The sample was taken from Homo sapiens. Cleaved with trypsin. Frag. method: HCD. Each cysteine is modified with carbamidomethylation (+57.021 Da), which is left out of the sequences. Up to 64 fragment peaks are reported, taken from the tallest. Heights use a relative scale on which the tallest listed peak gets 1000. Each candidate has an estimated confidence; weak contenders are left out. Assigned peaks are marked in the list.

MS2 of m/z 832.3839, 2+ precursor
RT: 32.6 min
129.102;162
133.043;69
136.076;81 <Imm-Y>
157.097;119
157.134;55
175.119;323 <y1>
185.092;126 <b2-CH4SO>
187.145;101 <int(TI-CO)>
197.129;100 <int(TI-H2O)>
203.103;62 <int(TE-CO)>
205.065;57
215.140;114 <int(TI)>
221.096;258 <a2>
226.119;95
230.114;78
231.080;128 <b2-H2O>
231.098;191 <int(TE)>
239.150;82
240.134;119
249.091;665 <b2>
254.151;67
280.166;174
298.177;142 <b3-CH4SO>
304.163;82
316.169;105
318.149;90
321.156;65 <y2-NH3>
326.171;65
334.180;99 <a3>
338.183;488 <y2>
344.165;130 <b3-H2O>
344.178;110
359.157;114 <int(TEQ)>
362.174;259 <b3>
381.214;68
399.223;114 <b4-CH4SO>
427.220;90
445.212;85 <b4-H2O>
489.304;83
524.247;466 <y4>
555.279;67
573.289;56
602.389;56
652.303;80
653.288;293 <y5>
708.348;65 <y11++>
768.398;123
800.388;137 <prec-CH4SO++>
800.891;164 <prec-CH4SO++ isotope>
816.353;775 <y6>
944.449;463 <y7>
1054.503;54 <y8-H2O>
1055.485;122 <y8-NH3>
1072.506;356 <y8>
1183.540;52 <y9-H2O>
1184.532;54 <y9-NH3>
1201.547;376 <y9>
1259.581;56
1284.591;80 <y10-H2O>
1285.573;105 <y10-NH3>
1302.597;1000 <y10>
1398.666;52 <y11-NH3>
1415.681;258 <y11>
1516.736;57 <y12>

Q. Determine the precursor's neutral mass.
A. 1662.753 Da; that is (m/z − 1.00728) times 2.

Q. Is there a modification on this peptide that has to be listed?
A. Yes, it bears oxidation on M1.

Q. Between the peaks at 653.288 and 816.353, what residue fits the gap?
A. Measured gap 163.065 versus residue mass 163.063: a match to tyrosine (Y).

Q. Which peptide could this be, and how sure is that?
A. M(+15.99)TITEQKYEGEYR [99%]

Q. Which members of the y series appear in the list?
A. y1, y2, y4, y5, y6, y7, y8, y9, y10, y11 and y12.

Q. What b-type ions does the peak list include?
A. b2 and b3.

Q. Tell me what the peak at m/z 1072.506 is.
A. Peak m/z 1072.506 -> y8: the last 8 residues (QKYEGEYR), charge 1+.